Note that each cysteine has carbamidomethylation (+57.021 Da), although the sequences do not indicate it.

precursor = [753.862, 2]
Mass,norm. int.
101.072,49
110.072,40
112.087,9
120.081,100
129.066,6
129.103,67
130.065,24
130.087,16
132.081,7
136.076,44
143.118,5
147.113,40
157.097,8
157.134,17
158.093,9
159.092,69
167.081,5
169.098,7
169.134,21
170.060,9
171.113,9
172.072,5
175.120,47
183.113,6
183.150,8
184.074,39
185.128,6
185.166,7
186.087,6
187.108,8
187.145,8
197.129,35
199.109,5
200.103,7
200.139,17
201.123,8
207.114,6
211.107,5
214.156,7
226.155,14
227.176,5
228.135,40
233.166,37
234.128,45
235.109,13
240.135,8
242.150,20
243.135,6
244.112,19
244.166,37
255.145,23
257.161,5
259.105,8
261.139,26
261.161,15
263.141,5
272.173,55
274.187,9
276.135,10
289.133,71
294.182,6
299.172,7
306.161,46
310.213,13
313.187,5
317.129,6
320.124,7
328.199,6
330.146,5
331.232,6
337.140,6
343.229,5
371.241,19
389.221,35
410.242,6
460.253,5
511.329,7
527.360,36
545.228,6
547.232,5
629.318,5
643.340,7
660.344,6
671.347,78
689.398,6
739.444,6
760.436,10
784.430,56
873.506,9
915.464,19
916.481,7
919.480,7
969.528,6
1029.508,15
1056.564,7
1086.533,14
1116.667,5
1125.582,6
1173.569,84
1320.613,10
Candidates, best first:
1) WFSGNMIGNEVPR - 0.99
Chemical formula: C67H99N19O19S
Share of listed intensity explained: 35%
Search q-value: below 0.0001
Organism: Neurospora crassa
Order not shown by the fragments: G8-E10
Annotated peaks: 112.087 -> Imm-R-NH3 | 120.081 -> Imm-F | 158.093 -> y1-NH3 | 159.092 -> Imm-W | 175.120 -> y1 | 255.145 -> y2-NH3 | 259.105 -> int(SGN) | 272.173 -> y2 | 306.161 -> a2 | 371.241 -> y3 | 671.347 -> y6 | 784.430 -> y7 | 915.464 -> y8 | 1029.508 -> y9 | 1086.533 -> y10 | 1173.569 -> y11 | 1320.613 -> y12

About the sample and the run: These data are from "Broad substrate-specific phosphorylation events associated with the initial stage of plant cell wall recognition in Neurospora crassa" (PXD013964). The sample comes from Neurospora crassa. Recorded for this sample: strain: FGSC 2489; genotype: wild type; medium: Vogel's salts, pre-grown on 2% sucrose; treatment: D-xylose; dose: 2 mM; time: 2 minute. Digestion of the proteins employed trypsin. These spectra were measured on Q Exactive.